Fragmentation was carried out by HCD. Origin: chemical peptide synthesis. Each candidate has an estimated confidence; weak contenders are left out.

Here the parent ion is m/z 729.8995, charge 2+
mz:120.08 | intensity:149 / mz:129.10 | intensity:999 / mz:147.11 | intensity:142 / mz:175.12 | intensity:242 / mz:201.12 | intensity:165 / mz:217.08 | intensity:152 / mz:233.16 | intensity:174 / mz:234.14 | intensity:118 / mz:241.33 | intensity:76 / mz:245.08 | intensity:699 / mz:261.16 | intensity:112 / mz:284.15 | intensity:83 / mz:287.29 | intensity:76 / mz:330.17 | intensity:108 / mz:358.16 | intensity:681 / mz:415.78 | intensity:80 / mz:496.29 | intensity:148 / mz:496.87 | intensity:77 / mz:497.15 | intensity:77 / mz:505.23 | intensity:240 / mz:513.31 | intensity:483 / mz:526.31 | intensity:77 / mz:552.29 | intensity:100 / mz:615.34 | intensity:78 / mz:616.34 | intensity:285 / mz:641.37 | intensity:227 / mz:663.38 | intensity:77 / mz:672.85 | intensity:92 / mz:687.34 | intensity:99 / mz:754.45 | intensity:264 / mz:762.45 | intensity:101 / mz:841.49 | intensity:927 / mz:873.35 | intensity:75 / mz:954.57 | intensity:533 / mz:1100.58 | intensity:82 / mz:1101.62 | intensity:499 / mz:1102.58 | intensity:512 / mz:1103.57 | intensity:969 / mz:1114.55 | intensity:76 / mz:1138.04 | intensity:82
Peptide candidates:
- DEIFISLQPQLR [firm, 99%]
Calculated monoisotopic mass: 1457.7878 Da | Error: -2.3 ppm | Backbone bonds with an ion: 8 of 11 | Residues whose order the peaks leave open: D1-E2, P9-L11
Labelled peaks:
120.08 → F immonium
175.12 → y1
201.12 → internal-IS
217.08 → a2
233.16 → internal-IF-CO
245.08 → b2
261.16 → internal-IF
358.16 → b3
496.29 → y4-NH3
505.23 → b4
513.31 → y4
641.37 → y5
663.38 → y11-H2O++
687.34 → b6-H2O
754.45 → y6
841.49 → y7
954.57 → y8